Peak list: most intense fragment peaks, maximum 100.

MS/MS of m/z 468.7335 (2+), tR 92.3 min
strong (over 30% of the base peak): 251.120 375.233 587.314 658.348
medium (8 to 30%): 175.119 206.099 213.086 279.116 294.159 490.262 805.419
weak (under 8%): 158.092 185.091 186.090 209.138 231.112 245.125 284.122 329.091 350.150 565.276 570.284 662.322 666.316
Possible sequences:
1. MFAPDISR, 0.99
Modifications: none | Elemental formula: C41H65N11O12S | Calculated monoisotopic mass: 935.4535 Da | Bonds covered: 6 of 7 | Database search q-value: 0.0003
Interpreted peaks: 158.092 y1-17, 175.119 y1, 185.091 int. PD-28, 213.086 int. PD, 245.125 y2-17, 251.120 a2, 279.116 b2, 284.122 int. APD, 294.159 y5^2, 350.150 b3, 375.233 y3, 490.262 y4, 570.284 y5-17, 587.314 y5, 658.348 y6, 805.419 y7

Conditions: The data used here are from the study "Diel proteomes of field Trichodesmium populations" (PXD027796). The peptides come from proteins digested with trypsin. The experiment used Q Exactive HF as its mass spectrometer.